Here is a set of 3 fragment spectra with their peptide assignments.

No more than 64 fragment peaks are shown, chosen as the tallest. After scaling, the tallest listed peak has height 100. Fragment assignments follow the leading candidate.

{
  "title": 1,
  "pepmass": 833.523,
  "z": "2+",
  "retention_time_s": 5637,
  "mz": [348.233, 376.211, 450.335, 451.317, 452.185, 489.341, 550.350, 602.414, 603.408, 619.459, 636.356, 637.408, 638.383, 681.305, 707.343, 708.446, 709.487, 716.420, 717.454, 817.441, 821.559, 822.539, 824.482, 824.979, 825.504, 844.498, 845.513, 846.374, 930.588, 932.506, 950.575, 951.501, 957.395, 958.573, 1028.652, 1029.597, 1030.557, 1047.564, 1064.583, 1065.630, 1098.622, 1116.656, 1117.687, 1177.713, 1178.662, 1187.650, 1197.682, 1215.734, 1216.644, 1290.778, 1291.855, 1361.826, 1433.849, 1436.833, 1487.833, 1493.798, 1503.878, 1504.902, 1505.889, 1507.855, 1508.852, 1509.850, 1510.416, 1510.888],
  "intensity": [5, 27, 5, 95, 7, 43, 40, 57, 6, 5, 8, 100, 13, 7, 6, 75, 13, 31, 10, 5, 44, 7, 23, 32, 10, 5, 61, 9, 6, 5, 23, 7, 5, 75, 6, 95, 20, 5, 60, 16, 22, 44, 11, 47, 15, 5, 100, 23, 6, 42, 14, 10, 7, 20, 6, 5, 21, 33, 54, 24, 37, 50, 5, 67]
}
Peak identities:
* 451.317 = y1
* 489.341 = b2
* 602.414 = b3
* 603.408 = b3 iso1
* 637.408 = y3
* 708.446 = y4
* 821.559 = y5
* 824.482 = p-H2O^2
* 824.979 = p-NH3^2
* 845.513 = b5
* 930.588 = a6
* 950.575 = y6
* 958.573 = b6
* 1029.597 = b7
* 1047.564 = y7-NH3
* 1064.583 = y7
* 1098.622 = b8-H2O
* 1116.656 = b8
* 1177.713 = y8
* 1197.682 = b9-H2O
* 1215.734 = b9
* 1290.778 = y9
Peptide call: [TMTpro]-ALLNELASVK[TMTpro] (very strong)

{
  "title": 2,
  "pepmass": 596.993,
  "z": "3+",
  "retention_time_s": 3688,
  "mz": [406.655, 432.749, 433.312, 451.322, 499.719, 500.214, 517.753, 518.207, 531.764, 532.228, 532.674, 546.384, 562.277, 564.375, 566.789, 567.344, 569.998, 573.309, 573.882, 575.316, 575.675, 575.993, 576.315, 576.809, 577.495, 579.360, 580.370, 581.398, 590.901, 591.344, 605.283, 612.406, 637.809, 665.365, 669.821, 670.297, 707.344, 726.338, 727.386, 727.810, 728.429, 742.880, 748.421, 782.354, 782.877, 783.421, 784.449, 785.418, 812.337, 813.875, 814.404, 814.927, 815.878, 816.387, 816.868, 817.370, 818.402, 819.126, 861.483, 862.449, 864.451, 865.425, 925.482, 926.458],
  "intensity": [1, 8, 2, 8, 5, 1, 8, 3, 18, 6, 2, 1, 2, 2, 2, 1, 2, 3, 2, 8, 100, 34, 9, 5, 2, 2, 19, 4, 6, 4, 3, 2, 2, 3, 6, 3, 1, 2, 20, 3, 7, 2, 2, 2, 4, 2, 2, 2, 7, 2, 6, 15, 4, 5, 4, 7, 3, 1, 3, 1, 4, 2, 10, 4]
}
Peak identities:
* 432.749 = y4^2
* 433.312 = y1-H2O
* 451.322 = y1
* 531.764 = b7^2
* 576.315 = b3-H2O
* 580.370 = y2
* 665.365 = b4
* 669.821 = b9^2
* 707.344 = y9^2
* 861.483 = b6-CH4SO
* 925.482 = b6
Peptide call: [TMTpro]-AMSAM[Oxidation]IHFEK[TMTpro] (strong)

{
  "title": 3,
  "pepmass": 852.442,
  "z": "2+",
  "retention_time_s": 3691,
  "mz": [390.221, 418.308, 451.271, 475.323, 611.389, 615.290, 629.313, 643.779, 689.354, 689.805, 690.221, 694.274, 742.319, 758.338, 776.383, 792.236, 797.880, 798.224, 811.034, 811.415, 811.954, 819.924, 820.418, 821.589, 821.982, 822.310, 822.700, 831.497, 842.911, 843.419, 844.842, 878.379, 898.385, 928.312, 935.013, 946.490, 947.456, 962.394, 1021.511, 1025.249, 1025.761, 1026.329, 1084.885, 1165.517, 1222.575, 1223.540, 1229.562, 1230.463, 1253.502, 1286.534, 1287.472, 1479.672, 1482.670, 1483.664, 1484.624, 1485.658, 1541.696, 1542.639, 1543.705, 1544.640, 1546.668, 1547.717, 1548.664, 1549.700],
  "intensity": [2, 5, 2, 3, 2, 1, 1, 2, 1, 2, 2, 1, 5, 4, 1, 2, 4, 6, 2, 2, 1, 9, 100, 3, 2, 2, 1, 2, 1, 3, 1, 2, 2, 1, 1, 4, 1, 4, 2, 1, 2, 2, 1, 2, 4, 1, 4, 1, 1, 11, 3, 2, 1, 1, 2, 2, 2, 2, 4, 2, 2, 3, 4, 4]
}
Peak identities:
* 418.308 = b1
* 475.323 = b2
* 611.389 = b4-H2O
* 615.290 = y8^2
* 643.779 = y9^2
* 831.497 = b6
* 843.419 = p-H2O^2
* 946.490 = b7
* 1229.562 = y8
Peptide call: [TMTpro]-LGPGMADM[Oxidation]C[Carbamidomethyl]K[TMTpro] (strong)

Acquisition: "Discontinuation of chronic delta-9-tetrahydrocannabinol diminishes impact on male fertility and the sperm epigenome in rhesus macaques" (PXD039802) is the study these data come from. Species of origin: Macaca mulatta. Adult male rhesus macaques consumed daily THC edibles with stepwise dose increases, then stopped THC; each animal served as its own control. Seminal fluid was sampled before THC, at moderate and heavy THC doses, and after discontinuation, and compared by TMT quantitative proteomics. Proteins were proteolysed with trypsin. Instrument used: Orbitrap Fusion.